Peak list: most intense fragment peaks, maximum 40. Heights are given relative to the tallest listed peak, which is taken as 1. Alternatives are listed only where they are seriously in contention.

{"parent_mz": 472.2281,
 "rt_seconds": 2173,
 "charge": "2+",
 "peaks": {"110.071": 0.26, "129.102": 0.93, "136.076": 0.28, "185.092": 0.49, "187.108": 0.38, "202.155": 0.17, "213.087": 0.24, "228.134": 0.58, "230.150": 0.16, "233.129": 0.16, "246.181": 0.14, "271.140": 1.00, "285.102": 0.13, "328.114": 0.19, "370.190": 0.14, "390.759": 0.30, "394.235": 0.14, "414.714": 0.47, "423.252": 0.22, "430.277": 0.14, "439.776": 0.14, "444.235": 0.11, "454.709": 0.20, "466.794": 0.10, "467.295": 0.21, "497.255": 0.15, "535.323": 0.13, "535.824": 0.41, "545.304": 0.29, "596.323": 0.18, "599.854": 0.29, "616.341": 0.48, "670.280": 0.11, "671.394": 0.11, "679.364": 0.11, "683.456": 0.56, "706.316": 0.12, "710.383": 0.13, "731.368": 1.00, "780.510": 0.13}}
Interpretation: DPDADRLAA - firm
Modifications: none
Calculated monoisotopic mass: 942.4407 Da
Error: +1.0 ppm
Share of listed intensity explained: 30%
Protein match: Glucose 1,6-bisphosphate synthase (PGM2L1, Q6PCE3)
Protein positions: 332-340
Measured neutral mass: 942.442 Da
Residues the ladder does not order: L7-A9
Identified fragments: 185.092 a2, 213.087 b2, 328.114 b3, 414.714 y8++, 430.277 y4, 545.304 y5, 616.341 y6, 670.280 b6, 731.368 y7

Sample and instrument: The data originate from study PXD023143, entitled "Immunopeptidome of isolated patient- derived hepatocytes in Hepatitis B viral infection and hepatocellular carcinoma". The sample originates from Homo sapiens. Sample details: extract: HLA-I bound peptides (immunoprecipitation). No enzymatic digestion preceded the measurement of these peptides. Which instrument and fragmentation? Orbitrap Fusion Lumos and HCD.